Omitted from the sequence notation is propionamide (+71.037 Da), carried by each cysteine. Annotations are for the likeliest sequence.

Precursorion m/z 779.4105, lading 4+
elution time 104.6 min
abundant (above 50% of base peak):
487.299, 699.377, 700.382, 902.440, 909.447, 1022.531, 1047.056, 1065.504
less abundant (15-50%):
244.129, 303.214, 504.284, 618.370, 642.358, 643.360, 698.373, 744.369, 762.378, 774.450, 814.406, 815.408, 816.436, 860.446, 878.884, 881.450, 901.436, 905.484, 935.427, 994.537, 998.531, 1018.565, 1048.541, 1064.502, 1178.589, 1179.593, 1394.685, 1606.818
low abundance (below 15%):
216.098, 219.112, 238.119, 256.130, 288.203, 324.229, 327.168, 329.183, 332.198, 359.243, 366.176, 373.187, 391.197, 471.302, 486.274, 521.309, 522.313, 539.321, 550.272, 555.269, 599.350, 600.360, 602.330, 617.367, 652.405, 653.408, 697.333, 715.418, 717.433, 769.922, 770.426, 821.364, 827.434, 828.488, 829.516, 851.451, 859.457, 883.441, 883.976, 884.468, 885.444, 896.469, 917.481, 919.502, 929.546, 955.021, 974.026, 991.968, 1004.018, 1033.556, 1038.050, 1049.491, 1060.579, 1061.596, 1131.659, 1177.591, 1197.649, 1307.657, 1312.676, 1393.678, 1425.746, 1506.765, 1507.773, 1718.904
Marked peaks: y2 at 303.214, y4 at 487.299, y5 at 602.330, y8 at 929.546, y9 at 1060.579, y10 at 1197.649, y11 at 1312.676, y12 at 1425.746, y13(2+) at 769.922, y14(2+) at 827.434, y15(2+) at 883.976, y16(2+) at 919.502, y17(2+) at 955.021, y18(2+) at 998.531, y19(2+) at 1047.056, y19(3+) at 698.373, b6 at 762.378, b7 at 909.447, b8 at 1022.531, y19-H2O(2+) at 1038.050, b4-NH3(2+) at 256.130, b6-H2O at 744.369, a7 at 881.450, a8 at 994.537, int. PSAA at 327.168, int. LDH at 366.176, y13(2+) iso1 at 770.426
Peptide matches:
* LREEFSFIPSAALDLLDHMLTLDPSKR, confident
Mods: none
Chemical formula: C140H224N36O42S
Calculated mass: 3113.6220 Da
Backbone bonds with an ion: 17 of 26
Taxon: Homo sapiens
Stretches of unproven order: L1-S6, L20-L22, P24-S25, K26-R27

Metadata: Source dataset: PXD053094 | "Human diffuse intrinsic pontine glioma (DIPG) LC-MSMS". The analysed material came from Homo sapiens. Sample details: material: anti-Flag immunoprecipitate from whole-cell lysate; extract: Flag affinity pull-down, SDS-PAGE gel bands. The proteins underwent trypsin digestion. These are HCD spectra acquired on Q Exactive HF.